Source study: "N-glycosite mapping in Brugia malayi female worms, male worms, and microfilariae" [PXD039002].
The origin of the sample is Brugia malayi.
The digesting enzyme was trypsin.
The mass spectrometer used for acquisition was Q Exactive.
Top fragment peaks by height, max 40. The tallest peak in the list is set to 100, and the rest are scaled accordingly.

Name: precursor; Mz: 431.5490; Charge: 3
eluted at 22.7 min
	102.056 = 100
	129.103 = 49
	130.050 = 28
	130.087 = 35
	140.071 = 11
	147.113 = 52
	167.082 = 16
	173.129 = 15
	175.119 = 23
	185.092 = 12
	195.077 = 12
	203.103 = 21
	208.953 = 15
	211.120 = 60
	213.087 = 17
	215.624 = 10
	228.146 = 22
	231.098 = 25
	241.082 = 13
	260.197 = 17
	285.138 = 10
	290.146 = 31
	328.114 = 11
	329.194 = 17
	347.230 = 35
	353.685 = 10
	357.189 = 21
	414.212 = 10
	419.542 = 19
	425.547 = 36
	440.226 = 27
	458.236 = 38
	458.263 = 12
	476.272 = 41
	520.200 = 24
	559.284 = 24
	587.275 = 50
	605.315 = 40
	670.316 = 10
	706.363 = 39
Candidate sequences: {"ARETETEESLK": "99%"}
Modifications: none | Chemical formula: C52H89N15O23 | Calculated monoisotopic mass: 1291.6256 Da | Error: -0.3 ppm | Intensity explained: 76% | Bond coverage: 9 of 10 | Protein match: guanylate kinase (Bma-guk-1, A0A7I4KJD2) | Measured neutral mass: 1291.625 Da
Ions assigned: 102.06 (Imm-E); 129.10 (y1-H2O); 130.09 (y1-NH3); 147.11 (y1); 203.10 (internal ET-CO); 211.12 (b2-NH3); 213.09 (internal ET-H2O); 228.15 (b2); 231.10 (internal ET); 260.20 (y2); 285.14 (b5-H2O(2+)); 329.19 (a3); 347.23 (y3); 353.69 (y6(2+)); 357.19 (b3); 425.55 (prec-H2O(3+)); 440.23 (b4-H2O); 458.24 (b4); 458.26 (y4-H2O); 476.27 (y4); 559.28 (a5); 587.28 (b5); 605.32 (y5); 670.32 (b6-H2O); 706.36 (y6)